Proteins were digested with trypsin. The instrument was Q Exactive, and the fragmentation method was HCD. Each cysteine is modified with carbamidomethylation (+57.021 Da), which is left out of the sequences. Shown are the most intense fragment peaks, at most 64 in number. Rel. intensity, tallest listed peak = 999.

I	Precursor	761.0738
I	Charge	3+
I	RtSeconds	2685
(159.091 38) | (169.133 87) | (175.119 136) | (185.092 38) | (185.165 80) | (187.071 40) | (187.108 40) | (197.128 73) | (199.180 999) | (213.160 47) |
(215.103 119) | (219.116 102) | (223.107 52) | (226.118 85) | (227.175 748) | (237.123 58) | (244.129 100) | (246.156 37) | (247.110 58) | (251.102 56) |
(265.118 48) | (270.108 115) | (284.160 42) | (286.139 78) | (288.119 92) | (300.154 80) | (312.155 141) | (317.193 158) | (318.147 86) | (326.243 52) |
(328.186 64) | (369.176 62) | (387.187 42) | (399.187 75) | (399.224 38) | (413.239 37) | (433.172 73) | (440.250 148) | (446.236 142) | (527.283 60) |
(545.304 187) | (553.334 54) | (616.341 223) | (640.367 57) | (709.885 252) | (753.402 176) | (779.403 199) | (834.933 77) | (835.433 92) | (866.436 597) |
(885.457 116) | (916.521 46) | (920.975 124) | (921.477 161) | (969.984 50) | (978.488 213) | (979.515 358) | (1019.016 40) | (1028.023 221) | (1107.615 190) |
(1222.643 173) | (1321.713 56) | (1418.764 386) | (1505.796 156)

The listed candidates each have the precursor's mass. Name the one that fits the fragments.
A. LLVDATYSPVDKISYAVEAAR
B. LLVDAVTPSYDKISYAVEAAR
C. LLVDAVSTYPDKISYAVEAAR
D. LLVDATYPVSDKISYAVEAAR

A, that is, LLVDATYSPVDKISYAVEAAR.

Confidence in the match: 0.99
Peaks accounted for: 175.119 y1 +R; 246.156 y2 +A; 317.193 y3 +A; 446.236 y4 +E; 545.304 y5 +V; 616.341 y6 +A; 779.403 y7 +Y; 866.436 y8 +S; 979.515 y9 +I; 1107.615 y10 +K; 1222.643 y11 +D; 1321.713 y12 +V; 1418.764 y13 +P; 709.885 y13 2+; 1505.796 y14 +S; 753.402 y14 2+; 834.933 y15 2+ +Y; 885.457 y16 2+ +T; 920.975 y17 2+ +A; 978.488 y18 2+ +D; 1028.023 y19 2+ +V; 227.175 b2 +LL; 326.243 b3 +V; 969.984 y18-NH3 2+; 1019.016 y19-H2O 2+; 199.180 a2; 169.133 int(PV-CO); 185.092 int(SP); 185.165 int(LV-CO); 187.071 int(DA); 187.108 int(VD-CO); 197.128 int(PV); 213.160 int(LV); 215.103 int(VD); 223.107 int(YS-CO); 237.123 int(TY-CO); 244.129 int(DK); 251.102 int(YS); 265.118 int(TY); 270.108 int(DAT-H2O); 284.160 int(SPV); 286.139 int(VDA); 288.119 int(DAT); 300.154 int(AVE); 312.155 int(PVD); 328.186 int(LVD); 387.187 int(VDAT); 399.187 int(SPVD); 399.224 int(LVDA); 440.250 int(PVDK); 553.334 int(PVDKI); 640.367 int(PVDKIS); 835.433 y15 2+ 13C; 921.477 y17 2+ 13C